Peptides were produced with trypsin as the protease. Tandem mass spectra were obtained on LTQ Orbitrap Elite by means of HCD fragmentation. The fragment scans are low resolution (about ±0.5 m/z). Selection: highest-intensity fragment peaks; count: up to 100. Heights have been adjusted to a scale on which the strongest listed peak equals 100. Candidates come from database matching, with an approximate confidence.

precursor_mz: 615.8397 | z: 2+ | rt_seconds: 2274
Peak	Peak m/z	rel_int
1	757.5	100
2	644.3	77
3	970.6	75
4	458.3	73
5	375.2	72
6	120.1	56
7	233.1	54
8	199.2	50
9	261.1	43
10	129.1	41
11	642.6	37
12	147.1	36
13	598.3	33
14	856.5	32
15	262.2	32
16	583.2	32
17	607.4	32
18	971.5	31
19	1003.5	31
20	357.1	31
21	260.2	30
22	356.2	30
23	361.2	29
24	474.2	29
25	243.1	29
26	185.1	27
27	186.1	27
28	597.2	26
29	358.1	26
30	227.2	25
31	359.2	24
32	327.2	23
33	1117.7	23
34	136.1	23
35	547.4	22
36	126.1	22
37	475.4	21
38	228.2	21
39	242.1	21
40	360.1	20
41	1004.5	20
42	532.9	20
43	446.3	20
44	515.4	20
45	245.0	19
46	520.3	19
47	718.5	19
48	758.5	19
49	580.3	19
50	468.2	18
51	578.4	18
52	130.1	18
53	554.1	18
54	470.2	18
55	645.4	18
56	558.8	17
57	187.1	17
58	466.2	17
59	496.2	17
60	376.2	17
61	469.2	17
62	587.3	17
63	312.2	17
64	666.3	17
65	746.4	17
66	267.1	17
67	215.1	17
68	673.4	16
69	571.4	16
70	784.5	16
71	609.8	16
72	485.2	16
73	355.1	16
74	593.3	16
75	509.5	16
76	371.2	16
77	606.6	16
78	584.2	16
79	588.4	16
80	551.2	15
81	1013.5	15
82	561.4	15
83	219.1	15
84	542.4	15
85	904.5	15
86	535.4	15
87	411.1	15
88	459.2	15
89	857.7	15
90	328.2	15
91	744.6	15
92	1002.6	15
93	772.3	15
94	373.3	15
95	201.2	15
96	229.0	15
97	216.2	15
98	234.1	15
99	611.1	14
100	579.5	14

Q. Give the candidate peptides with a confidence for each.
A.
1. IFNVLGEPVDK (prob. 0.99)

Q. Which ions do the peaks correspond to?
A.
* 120.1 = immonium F
* 129.1 = y1-H2O
* 147.1 = y1
* 233.1 = a2
* 243.1 = b2-H2O
* 261.1 = b2
* 262.2 = y2
* 357.1 = b3-H2O
* 361.2 = y3
* 375.2 = b3
* 376.2 = b3 isotope
* 446.3 = a4
* 458.3 = y4
* 459.2 = y4 isotope
* 474.2 = b4
* 587.3 = y5
* 644.3 = y6
* 645.4 = y6 isotope
* 757.5 = y7
* 758.5 = y7 isotope
* 856.5 = y8
* 857.7 = y8 isotope
* 970.6 = y9
* 971.5 = y9 isotope
* 1117.7 = y10